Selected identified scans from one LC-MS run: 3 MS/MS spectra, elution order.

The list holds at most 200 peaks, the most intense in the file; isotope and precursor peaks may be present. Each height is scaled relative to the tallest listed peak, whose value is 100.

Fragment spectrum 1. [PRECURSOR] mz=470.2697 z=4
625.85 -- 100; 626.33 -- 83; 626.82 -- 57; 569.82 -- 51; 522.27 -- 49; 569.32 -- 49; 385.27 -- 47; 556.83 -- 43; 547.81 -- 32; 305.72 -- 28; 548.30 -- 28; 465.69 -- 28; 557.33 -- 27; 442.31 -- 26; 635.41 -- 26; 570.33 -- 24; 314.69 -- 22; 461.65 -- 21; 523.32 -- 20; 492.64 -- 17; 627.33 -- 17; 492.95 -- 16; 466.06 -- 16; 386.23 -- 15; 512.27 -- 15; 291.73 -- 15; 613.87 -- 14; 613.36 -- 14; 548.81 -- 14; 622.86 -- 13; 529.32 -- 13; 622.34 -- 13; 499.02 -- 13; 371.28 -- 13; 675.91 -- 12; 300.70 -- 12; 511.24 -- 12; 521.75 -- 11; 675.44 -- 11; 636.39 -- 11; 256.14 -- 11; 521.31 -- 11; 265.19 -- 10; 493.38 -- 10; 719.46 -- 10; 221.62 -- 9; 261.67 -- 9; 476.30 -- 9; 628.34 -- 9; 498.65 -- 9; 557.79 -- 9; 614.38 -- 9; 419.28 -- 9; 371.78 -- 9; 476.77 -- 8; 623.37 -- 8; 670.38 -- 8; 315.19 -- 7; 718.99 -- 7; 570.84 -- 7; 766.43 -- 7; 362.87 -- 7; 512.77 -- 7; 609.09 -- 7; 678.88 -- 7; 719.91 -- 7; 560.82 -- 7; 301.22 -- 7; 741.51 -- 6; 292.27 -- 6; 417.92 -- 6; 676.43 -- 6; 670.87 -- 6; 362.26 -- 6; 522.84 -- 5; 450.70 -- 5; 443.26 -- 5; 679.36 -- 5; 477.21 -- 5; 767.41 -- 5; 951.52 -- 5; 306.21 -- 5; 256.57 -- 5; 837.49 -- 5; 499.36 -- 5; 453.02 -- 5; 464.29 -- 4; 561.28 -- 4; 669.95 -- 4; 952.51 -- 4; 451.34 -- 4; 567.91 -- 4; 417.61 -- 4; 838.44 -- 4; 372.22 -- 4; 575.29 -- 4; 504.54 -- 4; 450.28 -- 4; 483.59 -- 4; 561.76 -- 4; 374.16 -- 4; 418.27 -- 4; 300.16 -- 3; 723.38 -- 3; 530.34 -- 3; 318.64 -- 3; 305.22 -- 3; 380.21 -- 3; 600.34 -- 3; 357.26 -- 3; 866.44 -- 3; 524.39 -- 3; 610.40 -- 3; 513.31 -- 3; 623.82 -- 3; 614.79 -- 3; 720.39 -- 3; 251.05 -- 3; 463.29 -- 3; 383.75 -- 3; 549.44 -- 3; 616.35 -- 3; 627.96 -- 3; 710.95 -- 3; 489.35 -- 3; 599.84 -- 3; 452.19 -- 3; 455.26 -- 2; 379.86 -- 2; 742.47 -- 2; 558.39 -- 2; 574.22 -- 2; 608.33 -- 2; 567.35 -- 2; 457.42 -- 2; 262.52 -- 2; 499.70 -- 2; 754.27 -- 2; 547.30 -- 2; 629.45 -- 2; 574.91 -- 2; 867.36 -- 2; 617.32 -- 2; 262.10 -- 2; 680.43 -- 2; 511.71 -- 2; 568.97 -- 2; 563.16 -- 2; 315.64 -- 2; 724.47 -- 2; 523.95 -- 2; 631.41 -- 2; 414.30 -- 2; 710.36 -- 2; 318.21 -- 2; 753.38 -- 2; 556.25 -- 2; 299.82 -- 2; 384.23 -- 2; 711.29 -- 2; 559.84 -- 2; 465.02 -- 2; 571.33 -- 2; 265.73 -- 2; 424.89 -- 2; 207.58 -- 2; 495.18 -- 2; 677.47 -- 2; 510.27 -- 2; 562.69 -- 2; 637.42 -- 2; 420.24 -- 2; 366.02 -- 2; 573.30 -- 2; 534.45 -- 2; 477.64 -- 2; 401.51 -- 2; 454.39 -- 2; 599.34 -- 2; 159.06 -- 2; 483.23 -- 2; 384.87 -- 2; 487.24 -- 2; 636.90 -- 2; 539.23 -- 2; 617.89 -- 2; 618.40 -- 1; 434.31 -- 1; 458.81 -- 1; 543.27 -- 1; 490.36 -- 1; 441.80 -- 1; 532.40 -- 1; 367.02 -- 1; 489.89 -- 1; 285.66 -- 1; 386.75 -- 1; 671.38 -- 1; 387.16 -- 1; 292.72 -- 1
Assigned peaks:
ion	m/z
y3	385.27
y4	522.27
y4²⁺	261.67
y5	635.41
y6	766.43
y7	837.49
y7²⁺	419.28
y8	951.52
y8²⁺	476.30
y9²⁺	569.32
y10²⁺	625.85
y11²⁺	675.44
b1	442.31
b1²⁺	221.62
b2	529.32
b2²⁺	265.19
b3²⁺	314.69
b4	741.51
b4²⁺	371.28
b6²⁺	521.75
b7²⁺	556.83
b8²⁺	622.34
b2-H2O	511.24
b7-H2O²⁺	547.81
precursor-H2O⁴⁺	466.06
y3 iso1	386.23
b1 iso1	443.26
b2 iso1	530.34
y5 iso1	636.39
b4 iso1	742.47
Putative peptide: [+304.2071]-HSVLWNAMIHPLR (99%)
PTMs: a TMTpro tag on the N-terminus; Calculated monoisotopic mass: 1877.0419 Da; Intensity explained: 36%; Backbone bonds with an ion: 10 of 12

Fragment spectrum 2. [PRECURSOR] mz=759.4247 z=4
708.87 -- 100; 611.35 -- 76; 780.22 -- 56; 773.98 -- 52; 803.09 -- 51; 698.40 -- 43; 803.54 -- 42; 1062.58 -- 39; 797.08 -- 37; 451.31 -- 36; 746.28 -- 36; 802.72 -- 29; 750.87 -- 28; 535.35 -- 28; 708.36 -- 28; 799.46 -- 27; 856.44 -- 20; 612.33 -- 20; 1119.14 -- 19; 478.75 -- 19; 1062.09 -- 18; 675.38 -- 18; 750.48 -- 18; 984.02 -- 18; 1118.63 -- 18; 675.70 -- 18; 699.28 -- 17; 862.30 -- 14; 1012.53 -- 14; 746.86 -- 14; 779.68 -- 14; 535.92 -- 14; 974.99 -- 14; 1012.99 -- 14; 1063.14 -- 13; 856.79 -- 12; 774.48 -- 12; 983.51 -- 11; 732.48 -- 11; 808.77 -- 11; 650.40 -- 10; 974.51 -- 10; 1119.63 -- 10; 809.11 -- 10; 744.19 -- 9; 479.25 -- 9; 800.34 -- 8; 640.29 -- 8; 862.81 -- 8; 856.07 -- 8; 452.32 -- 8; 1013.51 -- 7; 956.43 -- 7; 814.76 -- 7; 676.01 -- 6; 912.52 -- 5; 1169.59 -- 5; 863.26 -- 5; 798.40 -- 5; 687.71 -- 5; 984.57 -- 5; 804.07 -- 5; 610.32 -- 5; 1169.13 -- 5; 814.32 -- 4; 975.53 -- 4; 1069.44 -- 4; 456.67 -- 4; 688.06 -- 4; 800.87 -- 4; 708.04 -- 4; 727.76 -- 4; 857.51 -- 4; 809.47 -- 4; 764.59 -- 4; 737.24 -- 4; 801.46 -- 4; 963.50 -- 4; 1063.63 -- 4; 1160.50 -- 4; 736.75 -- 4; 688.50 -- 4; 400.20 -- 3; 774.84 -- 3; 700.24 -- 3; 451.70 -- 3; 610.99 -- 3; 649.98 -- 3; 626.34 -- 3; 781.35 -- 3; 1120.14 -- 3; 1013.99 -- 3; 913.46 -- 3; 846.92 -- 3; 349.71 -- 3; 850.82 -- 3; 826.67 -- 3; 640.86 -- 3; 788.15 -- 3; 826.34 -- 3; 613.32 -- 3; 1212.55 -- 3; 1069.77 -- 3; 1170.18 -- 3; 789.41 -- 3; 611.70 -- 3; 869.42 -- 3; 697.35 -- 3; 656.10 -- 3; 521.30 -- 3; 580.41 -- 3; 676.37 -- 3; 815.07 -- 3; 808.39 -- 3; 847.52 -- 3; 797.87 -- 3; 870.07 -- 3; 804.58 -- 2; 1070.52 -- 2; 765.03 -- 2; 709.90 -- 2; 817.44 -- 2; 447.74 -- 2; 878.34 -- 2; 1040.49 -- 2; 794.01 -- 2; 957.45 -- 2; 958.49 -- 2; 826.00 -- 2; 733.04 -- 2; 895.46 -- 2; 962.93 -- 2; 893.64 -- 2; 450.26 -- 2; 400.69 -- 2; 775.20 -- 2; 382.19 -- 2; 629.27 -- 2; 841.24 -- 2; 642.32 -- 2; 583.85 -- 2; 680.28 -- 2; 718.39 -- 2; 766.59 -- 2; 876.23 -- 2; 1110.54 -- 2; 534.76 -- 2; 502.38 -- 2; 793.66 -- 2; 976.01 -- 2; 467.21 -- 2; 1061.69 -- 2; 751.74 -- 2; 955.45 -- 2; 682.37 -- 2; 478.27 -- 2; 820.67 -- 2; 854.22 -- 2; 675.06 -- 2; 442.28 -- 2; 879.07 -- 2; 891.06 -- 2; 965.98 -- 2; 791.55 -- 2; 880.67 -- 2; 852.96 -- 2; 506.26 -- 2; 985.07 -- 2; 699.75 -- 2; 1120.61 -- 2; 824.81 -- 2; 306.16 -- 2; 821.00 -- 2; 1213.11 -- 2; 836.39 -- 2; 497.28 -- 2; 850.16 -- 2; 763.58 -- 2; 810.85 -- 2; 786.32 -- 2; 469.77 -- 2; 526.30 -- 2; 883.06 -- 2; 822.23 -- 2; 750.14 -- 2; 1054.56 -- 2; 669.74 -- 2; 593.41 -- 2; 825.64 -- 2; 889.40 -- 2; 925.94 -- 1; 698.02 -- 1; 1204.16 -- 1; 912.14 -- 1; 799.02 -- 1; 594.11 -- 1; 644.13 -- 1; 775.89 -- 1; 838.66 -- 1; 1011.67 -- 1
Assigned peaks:
ion	m/z
y1	451.31
y2	611.35
y3	698.40
y4	799.46
y5	912.52
y10²⁺	779.68
y14²⁺	984.02
b3	626.34
b6	956.43
b6²⁺	478.75
b7²⁺	535.35
b9²⁺	640.29
b15²⁺	1012.53
b15³⁺	675.70
b16²⁺	1062.58
b16³⁺	708.87
b17²⁺	1118.63
b17³⁺	746.28
b19³⁺	809.11
b20³⁺	862.30
y3 iso1	699.28
y4 iso1	800.34
y5 iso1	913.46
b6 iso1	957.45
Putative peptide: [+304.2071]-HIANTDIPIPTHYFVVLTSC[+57.0215]K[+304.2071] (99%)
PTMs: a TMTpro tag on the N-terminus, carbamidomethylation on C20 and a TMTpro tag on K21; Calculated monoisotopic mass: 3033.6607 Da; Intensity explained: 36%; Backbone bonds with an ion: 11 of 20

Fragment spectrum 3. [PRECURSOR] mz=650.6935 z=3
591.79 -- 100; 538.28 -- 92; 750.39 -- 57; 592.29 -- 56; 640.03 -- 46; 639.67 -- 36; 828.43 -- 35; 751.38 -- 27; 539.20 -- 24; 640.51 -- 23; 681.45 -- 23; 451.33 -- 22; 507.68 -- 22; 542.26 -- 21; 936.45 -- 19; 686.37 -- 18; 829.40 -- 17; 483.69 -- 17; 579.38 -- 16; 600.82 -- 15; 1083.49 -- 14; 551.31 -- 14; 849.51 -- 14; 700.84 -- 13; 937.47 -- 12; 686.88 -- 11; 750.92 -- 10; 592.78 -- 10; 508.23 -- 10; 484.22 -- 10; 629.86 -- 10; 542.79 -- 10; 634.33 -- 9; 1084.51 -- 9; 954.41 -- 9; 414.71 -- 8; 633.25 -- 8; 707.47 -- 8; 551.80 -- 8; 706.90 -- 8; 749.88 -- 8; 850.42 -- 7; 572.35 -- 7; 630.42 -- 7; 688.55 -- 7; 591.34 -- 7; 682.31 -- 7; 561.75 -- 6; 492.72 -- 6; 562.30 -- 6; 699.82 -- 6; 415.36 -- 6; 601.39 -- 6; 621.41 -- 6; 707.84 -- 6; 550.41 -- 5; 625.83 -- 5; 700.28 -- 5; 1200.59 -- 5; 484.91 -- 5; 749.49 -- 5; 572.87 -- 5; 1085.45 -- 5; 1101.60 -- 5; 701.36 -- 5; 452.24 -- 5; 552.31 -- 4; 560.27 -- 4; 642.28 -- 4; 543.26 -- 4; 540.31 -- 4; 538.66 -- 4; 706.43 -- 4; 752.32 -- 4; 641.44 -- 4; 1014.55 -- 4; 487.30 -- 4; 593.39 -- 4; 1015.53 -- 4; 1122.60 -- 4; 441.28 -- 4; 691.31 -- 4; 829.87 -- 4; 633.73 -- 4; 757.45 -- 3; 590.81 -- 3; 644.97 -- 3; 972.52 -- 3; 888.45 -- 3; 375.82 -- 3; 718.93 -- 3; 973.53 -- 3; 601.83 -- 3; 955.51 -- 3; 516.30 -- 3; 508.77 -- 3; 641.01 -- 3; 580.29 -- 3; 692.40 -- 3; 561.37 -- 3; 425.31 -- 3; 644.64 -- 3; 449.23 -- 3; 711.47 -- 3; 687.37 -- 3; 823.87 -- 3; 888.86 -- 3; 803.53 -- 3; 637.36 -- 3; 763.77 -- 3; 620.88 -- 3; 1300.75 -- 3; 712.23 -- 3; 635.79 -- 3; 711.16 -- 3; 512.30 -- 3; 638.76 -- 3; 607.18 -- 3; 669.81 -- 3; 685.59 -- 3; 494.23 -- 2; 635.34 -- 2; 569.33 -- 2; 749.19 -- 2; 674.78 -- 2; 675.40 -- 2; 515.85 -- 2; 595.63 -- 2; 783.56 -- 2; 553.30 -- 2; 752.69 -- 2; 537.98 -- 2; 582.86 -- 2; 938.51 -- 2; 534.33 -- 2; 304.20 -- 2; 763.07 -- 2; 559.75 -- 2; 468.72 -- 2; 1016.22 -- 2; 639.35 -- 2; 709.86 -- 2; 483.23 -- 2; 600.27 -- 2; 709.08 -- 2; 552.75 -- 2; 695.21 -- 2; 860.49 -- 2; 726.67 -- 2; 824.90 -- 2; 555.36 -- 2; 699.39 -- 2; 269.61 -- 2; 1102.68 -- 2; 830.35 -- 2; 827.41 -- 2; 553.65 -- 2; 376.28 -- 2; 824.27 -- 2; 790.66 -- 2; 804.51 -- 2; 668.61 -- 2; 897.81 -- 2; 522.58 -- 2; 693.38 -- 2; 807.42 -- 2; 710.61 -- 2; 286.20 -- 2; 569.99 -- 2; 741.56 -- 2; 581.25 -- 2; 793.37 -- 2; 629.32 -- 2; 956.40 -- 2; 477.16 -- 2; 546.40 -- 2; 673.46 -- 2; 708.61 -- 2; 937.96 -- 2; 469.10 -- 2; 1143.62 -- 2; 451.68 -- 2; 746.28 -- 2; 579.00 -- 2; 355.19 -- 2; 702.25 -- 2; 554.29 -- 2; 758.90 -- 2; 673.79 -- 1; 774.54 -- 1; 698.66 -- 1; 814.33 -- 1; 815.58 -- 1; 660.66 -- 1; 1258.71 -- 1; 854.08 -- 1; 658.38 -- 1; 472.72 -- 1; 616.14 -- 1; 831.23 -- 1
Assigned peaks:
ion	m/z
y2	304.20
y3	441.28
y4	538.28
y6	750.39
y7	849.51
y8	936.45
y9	1122.60
b3	534.33
b4	681.45
b5	828.43
b5²⁺	414.71
b6	1014.55
b7	1101.60
b7²⁺	551.31
b8	1200.59
b8²⁺	600.82
y5-H2O	633.25
y5-NH3	634.33
b7-H2O²⁺	542.26
b8-H2O²⁺	591.79
b4 iso1	682.31
b5 iso1	829.40
y7 iso1	850.42
y8 iso1	937.47
b7 iso1	1102.68
Putative peptide: [+304.2071]-AGTFFWSVVIPHER (99%)
PTMs: a TMTpro tag on the N-terminus; Calculated monoisotopic mass: 1949.0484 Da; Intensity explained: 36%; Backbone bonds with an ion: 9 of 13; Source protein: Autotaxin (ENPP2, F6YGP1); Position in protein: 365-378; Species: Macaca mulatta

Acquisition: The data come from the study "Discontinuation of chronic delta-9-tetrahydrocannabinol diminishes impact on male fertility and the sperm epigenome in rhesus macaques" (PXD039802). This sample is of Macaca mulatta origin. Sample details: run type: fraction series; material: seminal fluid; mixed conditions: pre-THC, moderate THC, heavy THC and post-discontinuation samples plus pooled reference. Digestion of the proteins employed trypsin. Analysis was carried out on Orbitrap Fusion. Low-resolution MS/MS; allow 0.5 m/z on fragment masses.